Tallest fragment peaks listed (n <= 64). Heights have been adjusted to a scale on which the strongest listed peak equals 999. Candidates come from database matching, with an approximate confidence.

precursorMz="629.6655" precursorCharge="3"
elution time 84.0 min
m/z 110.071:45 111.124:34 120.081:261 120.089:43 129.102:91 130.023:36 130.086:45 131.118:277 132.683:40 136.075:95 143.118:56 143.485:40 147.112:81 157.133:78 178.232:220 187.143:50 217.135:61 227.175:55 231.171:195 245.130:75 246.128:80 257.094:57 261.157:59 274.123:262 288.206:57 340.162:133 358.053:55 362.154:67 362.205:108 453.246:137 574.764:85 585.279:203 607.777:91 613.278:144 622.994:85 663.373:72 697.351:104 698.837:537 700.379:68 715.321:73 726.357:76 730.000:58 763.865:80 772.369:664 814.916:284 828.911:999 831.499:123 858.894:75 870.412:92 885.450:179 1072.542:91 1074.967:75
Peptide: RNAAGDPNRESLDFLLV, probability 90%
Elemental formula: C81H131N25O27 | Monoisotopic mass: 1885.9646 Da | Precursor error: +5.3 ppm | Explained intensity: 44% | Cleavages seen: 5 of 16 | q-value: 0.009 | Protein: Islet amyloid polypeptide (Iapp, P12968) | Residues: 77-93 | Order not shown by the fragments: R1-D6, P7-D13
Assigned peaks: y2 231.171 | b6 585.279 | b13(2+) 698.837 | b14(2+) 772.369 | b15(2+) 828.911 | b16(2+) 885.450 | b14-NH3(2+) 763.865 | LL internal 227.175 | F immonium 120.081

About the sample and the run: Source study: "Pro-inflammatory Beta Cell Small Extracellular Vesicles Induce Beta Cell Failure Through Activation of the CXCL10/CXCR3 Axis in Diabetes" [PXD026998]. The sample originates from Mus musculus. Sample details: strain: MIN6; material: small extracellular vesicles from beta cells; treatment: pro-inflammatory cytokines. The protease here was trypsin. Fragment spectra were generated by HCD and measured on Orbitrap Fusion Lumos.